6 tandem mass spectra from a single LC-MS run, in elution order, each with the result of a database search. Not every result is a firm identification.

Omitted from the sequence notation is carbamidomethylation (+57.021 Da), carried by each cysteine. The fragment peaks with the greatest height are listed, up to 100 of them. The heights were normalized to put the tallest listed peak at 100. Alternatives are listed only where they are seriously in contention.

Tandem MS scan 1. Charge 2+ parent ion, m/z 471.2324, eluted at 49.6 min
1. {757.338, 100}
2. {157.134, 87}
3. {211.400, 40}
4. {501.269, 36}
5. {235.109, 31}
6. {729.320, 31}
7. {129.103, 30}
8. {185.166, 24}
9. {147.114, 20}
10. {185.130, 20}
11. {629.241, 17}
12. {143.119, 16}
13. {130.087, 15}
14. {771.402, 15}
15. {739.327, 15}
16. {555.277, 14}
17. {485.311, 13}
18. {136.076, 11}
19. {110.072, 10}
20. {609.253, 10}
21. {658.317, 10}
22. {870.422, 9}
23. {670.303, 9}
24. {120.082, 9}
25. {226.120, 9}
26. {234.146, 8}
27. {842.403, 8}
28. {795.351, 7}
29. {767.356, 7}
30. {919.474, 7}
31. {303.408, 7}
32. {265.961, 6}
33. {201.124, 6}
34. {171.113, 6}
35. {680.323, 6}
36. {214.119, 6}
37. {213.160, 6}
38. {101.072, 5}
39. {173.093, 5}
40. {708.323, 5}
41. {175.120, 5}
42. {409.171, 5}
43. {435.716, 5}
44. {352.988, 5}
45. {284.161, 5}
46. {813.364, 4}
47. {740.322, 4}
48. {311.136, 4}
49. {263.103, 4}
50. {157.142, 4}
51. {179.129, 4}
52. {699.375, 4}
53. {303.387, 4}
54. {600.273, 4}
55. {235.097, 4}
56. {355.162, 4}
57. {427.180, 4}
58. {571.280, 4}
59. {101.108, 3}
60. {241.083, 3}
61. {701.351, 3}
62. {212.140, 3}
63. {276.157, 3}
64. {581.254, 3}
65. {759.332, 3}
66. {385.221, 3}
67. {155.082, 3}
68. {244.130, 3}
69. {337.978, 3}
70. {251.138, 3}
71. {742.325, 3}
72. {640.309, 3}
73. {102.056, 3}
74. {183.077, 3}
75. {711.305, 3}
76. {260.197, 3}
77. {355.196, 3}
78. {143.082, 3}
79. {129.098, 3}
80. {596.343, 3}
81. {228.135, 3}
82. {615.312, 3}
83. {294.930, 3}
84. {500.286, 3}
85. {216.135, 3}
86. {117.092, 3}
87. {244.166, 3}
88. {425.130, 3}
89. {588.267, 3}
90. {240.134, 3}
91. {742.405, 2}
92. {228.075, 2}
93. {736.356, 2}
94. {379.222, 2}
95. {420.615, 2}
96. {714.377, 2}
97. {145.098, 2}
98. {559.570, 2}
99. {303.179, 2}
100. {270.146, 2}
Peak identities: imm(K) (101.11); y1-H2O (129.10); y1-NH3 (130.09); y1 (147.11); a2 (157.13); b2 (185.13); y2-H2O (216.14); y2 (234.15); a3 (244.17); internal-AE(+21.98)VS (409.17); internal-SDAE(+21.98) (425.13); y8(2+) (435.72); y5 (555.28); a6 (581.25); b6 (609.25); y6 (670.30); a7 (680.32); b7 (708.32); y7-H2O (739.33); y7 (757.34); a8 (767.36); b8 (795.35); y8 (870.42)
Proposed sequence: ALSDAEVSK plus a sodium ion in place of a proton (+21.982 Da), site not determined
Est. probability: 90%

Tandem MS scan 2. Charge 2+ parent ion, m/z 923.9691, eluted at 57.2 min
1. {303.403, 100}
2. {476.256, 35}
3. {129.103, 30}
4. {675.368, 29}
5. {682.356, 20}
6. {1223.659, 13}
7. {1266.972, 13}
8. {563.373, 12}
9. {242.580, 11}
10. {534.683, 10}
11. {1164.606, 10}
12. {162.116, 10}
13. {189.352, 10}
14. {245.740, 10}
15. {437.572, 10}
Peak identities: y1-H2O (129.10); y4 (476.26); b6 (682.36); b12 (1223.66)
Proposed sequence: KTDVTHTQAAVAM(+15.99)PTMK with an M+1 precursor
Est. probability: 60%

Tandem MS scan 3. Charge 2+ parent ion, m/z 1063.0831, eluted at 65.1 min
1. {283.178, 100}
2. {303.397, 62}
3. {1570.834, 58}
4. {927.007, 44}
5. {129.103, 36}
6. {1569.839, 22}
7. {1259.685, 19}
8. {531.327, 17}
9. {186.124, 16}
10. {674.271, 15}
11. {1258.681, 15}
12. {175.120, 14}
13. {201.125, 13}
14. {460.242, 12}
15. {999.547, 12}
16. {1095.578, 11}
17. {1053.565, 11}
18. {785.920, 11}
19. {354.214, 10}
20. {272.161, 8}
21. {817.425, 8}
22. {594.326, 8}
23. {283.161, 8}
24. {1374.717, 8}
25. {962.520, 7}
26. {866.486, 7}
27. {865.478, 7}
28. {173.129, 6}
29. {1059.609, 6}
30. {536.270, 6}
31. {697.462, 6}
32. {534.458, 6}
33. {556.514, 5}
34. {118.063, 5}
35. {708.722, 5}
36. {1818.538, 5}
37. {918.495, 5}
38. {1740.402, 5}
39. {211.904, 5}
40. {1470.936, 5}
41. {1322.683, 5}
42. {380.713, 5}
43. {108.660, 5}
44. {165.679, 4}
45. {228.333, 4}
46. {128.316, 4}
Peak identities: a2 (173.13); y1 (175.12); b2 (201.13); b3 (272.16); internal-PGK (283.18); internal-APGK (354.21); y4 (531.33); y10(2+) (594.33); y7 (817.43); b9 (865.48); b9 iso1 (866.49); p-NH3(2+) (1053.57); y11 (1258.68); y11 iso1 (1259.69); y14 (1569.84); y14 iso1 (1570.83)
Proposed sequence: SLAPGKPVDAEIKNGDKVER with an M+2 precursor
Est. probability: 65%
Next best: SLAPGKPVDAEIKN(+0.98)GDKVER with an M+1 precursor (25%)
Deamidation and a 13C precursor both add about 1 Da.

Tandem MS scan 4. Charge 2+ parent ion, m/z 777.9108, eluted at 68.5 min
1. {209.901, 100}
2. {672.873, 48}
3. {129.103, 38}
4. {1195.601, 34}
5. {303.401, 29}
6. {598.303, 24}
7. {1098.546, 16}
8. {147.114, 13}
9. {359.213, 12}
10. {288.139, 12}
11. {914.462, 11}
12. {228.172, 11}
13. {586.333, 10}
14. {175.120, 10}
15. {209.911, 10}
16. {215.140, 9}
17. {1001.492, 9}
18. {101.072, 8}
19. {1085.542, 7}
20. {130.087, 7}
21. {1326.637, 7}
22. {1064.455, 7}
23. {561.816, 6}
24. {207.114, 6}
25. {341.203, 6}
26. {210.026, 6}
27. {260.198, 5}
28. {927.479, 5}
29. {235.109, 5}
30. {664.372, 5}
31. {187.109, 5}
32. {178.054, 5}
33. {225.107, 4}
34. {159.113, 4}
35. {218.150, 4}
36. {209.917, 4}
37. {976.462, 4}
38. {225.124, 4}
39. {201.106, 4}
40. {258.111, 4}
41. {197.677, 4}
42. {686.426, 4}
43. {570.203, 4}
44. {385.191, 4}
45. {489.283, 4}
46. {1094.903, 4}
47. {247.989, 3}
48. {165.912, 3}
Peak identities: imm(Q) (101.07); y1-H2O (129.10); y1-NH3 (130.09); y1 (147.11); y2 (218.15); b2 (228.17); b3-H2O (341.20); b3 (359.21); y11(2+) (598.30); y8 (914.46); y9 (1001.49); y10 (1098.55); y11 (1195.60); y12 (1326.64)
Proposed sequence: VKMPPSPNEDQIAK with an M+1 precursor
Est. probability: 99%

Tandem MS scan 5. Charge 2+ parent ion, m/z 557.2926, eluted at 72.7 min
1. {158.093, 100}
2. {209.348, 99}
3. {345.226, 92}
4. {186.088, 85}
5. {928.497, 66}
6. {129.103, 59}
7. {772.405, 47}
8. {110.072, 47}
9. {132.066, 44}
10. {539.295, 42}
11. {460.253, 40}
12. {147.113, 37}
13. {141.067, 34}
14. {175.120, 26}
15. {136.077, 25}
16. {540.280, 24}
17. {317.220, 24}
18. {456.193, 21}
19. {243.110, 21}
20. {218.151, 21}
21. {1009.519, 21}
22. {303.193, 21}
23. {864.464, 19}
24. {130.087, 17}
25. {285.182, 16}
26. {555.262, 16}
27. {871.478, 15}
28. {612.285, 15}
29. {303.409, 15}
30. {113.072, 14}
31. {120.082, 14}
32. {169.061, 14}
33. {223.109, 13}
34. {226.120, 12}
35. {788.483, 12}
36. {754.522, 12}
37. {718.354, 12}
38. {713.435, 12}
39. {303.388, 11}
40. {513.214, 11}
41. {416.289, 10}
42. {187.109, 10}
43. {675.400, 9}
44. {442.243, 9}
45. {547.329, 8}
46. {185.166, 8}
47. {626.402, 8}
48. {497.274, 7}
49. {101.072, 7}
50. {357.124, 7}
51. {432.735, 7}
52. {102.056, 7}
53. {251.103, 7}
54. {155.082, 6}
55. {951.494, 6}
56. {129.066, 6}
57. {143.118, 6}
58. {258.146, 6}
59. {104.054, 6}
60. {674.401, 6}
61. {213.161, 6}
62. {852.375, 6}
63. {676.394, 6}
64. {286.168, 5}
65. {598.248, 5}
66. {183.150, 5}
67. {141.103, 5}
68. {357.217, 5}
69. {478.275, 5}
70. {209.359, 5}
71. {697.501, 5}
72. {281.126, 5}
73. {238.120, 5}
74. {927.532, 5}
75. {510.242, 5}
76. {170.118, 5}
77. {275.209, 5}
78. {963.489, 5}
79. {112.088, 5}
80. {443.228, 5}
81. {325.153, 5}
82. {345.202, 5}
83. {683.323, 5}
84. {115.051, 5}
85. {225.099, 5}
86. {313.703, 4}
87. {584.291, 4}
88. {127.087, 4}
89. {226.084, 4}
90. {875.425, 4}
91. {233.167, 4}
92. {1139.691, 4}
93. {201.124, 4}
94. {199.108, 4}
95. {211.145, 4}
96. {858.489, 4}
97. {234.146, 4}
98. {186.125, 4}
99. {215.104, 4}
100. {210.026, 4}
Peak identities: imm(M) (104.05); y1-H2O (129.10); y1-NH3 (130.09); y1 (147.11); a2 (158.09); b2-NH3 (169.06); b2 (186.09); y2-NH3 (201.12); y2 (218.15); b3-H2O (225.10); b3-NH3 (226.08); b3 (243.11); y3 (317.22); b4-NH3 (325.15); internal-D(-18.01)GAM (357.12); y4 (416.29); y5 (547.33); y8 (772.41); y9 (871.48); y10 (928.50)
Proposed sequence: NAGVD(-18.01)GAMVVAK
Est. probability: 90%
Mass error: +5.2 ppm

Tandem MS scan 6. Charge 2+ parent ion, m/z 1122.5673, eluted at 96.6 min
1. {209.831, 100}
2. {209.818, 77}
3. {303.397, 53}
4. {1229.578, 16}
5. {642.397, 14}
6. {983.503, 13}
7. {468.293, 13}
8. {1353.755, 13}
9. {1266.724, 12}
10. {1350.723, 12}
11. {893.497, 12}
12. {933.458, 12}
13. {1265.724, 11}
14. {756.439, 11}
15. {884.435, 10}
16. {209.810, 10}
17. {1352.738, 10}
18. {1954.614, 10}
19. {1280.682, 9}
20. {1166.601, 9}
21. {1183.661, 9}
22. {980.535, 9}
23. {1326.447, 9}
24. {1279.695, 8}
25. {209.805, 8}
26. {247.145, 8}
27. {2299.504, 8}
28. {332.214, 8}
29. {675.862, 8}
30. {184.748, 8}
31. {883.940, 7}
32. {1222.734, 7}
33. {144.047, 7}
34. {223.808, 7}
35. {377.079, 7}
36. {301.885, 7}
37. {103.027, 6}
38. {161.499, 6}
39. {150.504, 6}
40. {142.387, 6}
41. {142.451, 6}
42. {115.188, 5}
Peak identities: b6 (642.40); b13(2+) (675.86); b7 (756.44); b17(2+) (883.94); b17(2+) iso1 (884.44); b8 (893.50); b9 (980.54); b11 (1166.60); b12 (1279.70); b13 (1350.72)
Proposed sequence: RATITVNHSGELACAQGVVFN
Est. probability: 90%
Mass error: +3.7 ppm; Cleavage: one end was not made by the enzyme

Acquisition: Sample species: Drosophila melanogaster. Digestion: trypsin. These are HCD spectra.